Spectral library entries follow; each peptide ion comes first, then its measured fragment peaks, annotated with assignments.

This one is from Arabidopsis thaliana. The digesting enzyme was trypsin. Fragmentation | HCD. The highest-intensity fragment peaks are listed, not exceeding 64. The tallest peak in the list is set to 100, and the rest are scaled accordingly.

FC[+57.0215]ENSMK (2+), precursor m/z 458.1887
mz 120.080 intensity 100 [immonium F];
mz 178.222 intensity 45;
mz 165.102 intensity 17;
mz 768.300 intensity 15 [y6];
mz 147.112 intensity 11 [y1];
mz 129.102 intensity 11 [y1-H2O];
mz 608.269 intensity 9 [y5];
mz 110.071 intensity 9;
mz 479.228 intensity 8 [y4];
mz 130.086 intensity 7 [y1-NH3];
mz 290.081 intensity 7 [internal C[+57.0215]E];
mz 133.043 intensity 7 [immonium C(cam)];
mz 365.185 intensity 6 [y3];
mz 491.157 intensity 6 [internal C[+57.0215]ENS];
mz 178.241 intensity 6;
mz 313.113 intensity 6 [internal ENS-H2O];
mz 136.075 intensity 6;
mz 175.118 intensity 5;
mz 278.153 intensity 5 [y2];
mz 590.260 intensity 5 [y5-H2O];
mz 232.992 intensity 4;
mz 751.276 intensity 4 [y6-NH3];
mz 601.327 intensity 4;
mz 473.145 intensity 4;
mz 191.118 intensity 4;
mz 143.117 intensity 3;
mz 308.105 intensity 3 [b2];
mz 202.083 intensity 3 [internal NS];
mz 462.205 intensity 3 [y4-NH3];
mz 373.218 intensity 3;
mz 404.127 intensity 3;
mz 331.123 intensity 3 [internal ENS];
mz 104.053 intensity 3 [immonium M];
mz 150.951 intensity 3;
mz 262.086 intensity 2 [internal C[+57.0215]E-CO];
mz 244.092 intensity 2 [internal EN];
mz 226.082 intensity 2 [internal EN-H2O];
mz 252.108 intensity 2;
mz 173.128 intensity 2;
mz 600.344 intensity 2;
mz 285.118 intensity 2;
mz 120.095 intensity 2;
mz 205.968 intensity 2;
mz 474.137 intensity 2;
mz 102.055 intensity 2 [immonium E];
mz 244.164 intensity 2;
mz 463.162 intensity 2;
mz 546.199 intensity 2;
mz 116.016 intensity 2;
mz 130.096 intensity 2;
mz 196.954 intensity 2;
mz 295.103 intensity 1;
mz 380.020 intensity 1;
mz 189.953 intensity 1;
mz 156.077 intensity 1;
mz 212.012 intensity 1;
mz 192.961 intensity 1;
mz 165.975 intensity 1;
mz 347.175 intensity 1 [y3-H2O];
mz 101.070 intensity 1;
mz 295.898 intensity 1;
mz 501.273 intensity 1;
mz 183.554 intensity 1;
mz 276.120 intensity 1
Conf.: very strong, 99%

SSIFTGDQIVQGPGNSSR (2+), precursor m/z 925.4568
mz 178.236 intensity 100;
mz 178.216 intensity 79;
mz 901.450 intensity 24 [y9];
mz 674.321 intensity 18 [y7];
mz 1314.638 intensity 15 [y13];
mz 1415.678 intensity 15 [y14];
mz 802.384 intensity 14 [y8];
mz 1142.588 intensity 8 [y11];
mz 178.251 intensity 8;
mz 270.145 intensity 7 [b3-H2O];
mz 1014.535 intensity 7 [y10];
mz 178.202 intensity 6;
mz 617.298 intensity 5 [y6];
mz 1563.749 intensity 5;
mz 288.157 intensity 5 [b3];
mz 1257.621 intensity 4 [y12];
mz 785.362 intensity 4 [y8-NH3];
mz 1128.627 intensity 4;
mz 657.291 intensity 3 [y7-NH3];
mz 1143.576 intensity 3;
mz 1562.781 intensity 3 [y15];
mz 1125.576 intensity 3 [y11-NH3];
mz 882.457 intensity 3;
mz 350.138 intensity 3;
mz 1015.519 intensity 3;
mz 301.120 intensity 3;
mz 402.161 intensity 2 [internal TGDQ];
mz 563.334 intensity 2;
mz 786.335 intensity 2;
mz 438.656 intensity 2;
mz 419.800 intensity 2;
mz 259.004 intensity 2;
mz 263.003 intensity 2;
mz 321.180 intensity 2;
mz 199.179 intensity 2;
mz 183.716 intensity 2;
mz 153.641 intensity 1
Conf.: very strong, 99%

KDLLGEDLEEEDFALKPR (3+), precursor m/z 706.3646
mz 178.229 intensity 100;
mz 956.502 intensity 9;
mz 1025.502 intensity 9;
mz 178.210 intensity 8;
mz 731.457 intensity 6 [y6];
mz 175.119 intensity 5 [y1];
mz 272.172 intensity 5 [y2];
mz 846.484 intensity 5 [y7];
mz 975.518 intensity 5 [y8];
mz 387.271 intensity 4;
mz 584.385 intensity 4 [y5];
mz 1104.568 intensity 4 [y9];
mz 178.202 intensity 4;
mz 744.423 intensity 4;
mz 513.350 intensity 4 [y4];
mz 400.266 intensity 3 [y3];
mz 884.472 intensity 3 [b8];
mz 771.381 intensity 3 [b7];
mz 456.270 intensity 3;
mz 767.904 intensity 2;
mz 357.215 intensity 2 [b3];
mz 1233.624 intensity 2 [y10];
mz 228.134 intensity 2;
mz 1252.695 intensity 2;
mz 545.267 intensity 2;
mz 1216.589 intensity 2 [y10-NH3];
mz 221.092 intensity 2;
mz 339.202 intensity 2 [b3-H2O];
mz 302.101 intensity 2 [internal GED];
mz 201.123 intensity 2;
mz 372.969 intensity 1;
mz 318.952 intensity 1;
mz 200.314 intensity 1;
mz 199.180 intensity 1;
mz 174.806 intensity 1;
mz 175.932 intensity 1
Conf.: very strong, 99%